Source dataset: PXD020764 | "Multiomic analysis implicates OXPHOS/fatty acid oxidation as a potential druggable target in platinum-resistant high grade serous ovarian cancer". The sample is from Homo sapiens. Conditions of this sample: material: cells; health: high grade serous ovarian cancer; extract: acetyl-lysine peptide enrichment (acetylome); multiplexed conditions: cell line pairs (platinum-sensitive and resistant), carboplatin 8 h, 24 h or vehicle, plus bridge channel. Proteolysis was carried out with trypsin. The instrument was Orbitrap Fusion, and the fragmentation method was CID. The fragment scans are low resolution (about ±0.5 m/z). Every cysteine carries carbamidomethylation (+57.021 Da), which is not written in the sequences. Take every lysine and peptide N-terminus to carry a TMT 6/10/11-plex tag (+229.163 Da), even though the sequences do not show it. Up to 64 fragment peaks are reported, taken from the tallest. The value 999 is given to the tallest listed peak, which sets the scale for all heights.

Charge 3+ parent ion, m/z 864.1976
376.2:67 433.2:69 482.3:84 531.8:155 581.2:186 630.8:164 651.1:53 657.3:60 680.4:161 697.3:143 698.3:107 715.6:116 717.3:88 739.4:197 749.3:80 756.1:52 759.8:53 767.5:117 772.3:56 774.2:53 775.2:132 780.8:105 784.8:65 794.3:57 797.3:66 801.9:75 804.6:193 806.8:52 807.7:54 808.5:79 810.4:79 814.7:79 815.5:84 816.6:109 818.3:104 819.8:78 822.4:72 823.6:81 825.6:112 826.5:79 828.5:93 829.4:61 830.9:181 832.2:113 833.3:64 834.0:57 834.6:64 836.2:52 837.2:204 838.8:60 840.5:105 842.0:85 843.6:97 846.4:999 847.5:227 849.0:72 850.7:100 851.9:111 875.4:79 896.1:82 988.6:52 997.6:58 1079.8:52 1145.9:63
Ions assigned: y1 +K = 376.2, y2 +G = 433.2, y4 +HF = 717.3, y5 +S = 804.6, y6 +A = 875.4, y7 +L = 988.6, y12^2 = 715.6, y14^2 +VV = 814.7, y20^2 = 1145.9, b10^2 = 630.8, b11^2 +V = 680.4, b19^2 = 1079.8
Putative peptide: APIPIELVVVVAATLASHFGK (confidence 99%)
Molecular formula: C117[13C]8H206N26[15N]2O30
Mass error: +1.8 ppm
Share of listed intensity explained: 17%
Backbone bonds with an ion: 11 of 20
From protein: Sulfate transporter (SLC26A2, P50443)
Location: 331-351
Protein's organism: Homo sapiens
Observed mass: 2589.571 Da